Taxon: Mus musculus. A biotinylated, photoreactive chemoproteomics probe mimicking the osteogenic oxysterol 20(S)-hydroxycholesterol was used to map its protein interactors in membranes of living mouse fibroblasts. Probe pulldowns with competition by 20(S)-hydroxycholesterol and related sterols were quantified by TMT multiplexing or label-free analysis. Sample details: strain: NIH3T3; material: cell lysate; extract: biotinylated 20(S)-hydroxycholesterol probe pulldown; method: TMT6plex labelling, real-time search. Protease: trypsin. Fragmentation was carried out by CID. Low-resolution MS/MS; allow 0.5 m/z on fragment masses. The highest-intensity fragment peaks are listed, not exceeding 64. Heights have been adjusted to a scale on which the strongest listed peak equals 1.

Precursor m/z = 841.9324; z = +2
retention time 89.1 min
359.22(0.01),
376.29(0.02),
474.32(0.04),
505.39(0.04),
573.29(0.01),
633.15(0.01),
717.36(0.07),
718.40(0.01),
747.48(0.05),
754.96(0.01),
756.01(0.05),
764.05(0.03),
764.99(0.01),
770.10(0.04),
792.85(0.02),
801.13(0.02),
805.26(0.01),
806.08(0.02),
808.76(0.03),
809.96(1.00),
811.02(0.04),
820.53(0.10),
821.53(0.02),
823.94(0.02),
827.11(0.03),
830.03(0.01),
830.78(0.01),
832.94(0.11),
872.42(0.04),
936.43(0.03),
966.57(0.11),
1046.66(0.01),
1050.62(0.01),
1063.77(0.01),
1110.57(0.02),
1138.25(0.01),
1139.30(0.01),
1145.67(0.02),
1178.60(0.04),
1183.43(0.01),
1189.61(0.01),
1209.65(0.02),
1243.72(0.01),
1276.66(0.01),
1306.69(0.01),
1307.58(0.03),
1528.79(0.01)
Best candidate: (+229.16)-EDVTM(+15.99)DEIEK(+229.16) (fairly high, 90%)
Error: +1.0 ppm; Bond coverage: 4 of 9; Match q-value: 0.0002; Measured neutral mass: 1681.850 Da
Annotated peaks: 376.29 y1+, 474.32 b2+, 505.39 y2+, 747.48 y4+, 832.94 precursor-H2O++, 936.43 b6+, 1178.60 b8+, 1209.65 y8+, 1307.58 b9+